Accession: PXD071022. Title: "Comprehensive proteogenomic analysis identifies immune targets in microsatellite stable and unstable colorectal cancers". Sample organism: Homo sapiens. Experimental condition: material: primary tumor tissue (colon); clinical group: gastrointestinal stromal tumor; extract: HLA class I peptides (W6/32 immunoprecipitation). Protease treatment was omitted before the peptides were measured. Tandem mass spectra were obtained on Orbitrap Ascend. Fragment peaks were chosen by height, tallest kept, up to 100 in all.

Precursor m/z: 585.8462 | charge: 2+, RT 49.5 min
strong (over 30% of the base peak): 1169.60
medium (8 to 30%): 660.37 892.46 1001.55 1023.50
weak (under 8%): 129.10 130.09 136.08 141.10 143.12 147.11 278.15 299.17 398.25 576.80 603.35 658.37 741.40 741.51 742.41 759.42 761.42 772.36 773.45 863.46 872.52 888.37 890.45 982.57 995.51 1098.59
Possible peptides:
* AVQVIGNQTLK, probability 99%
Modifications: none
Molecular formula: C51H91N15O16
Precursor mass error: +0.9 ppm
Explained intensity: 18%
Cleavages seen: 5 of 10
Taxon: Homo sapiens
Observed mass: 1169.678 Da
Order not shown by the fragments: A1-Q3, N7-L10
Matched peaks: {"y1-H2O+": 129.10, "y1-NH3+": 130.09, "a2+": 143.12, "y1+": 147.11, "b3+": 299.17, "y5+": 603.35, "y6+": 660.37, "y7+": 773.45, "y8+": 872.52, "y9-H2O+": 982.57}
Further peaks fit a co-eluting peptide: RQIPYTMMK/2 at m/z 584.30, with y2+ 278.15, b3+ 398.25, b5+ 658.37, b6+ 759.42, b7+ 890.45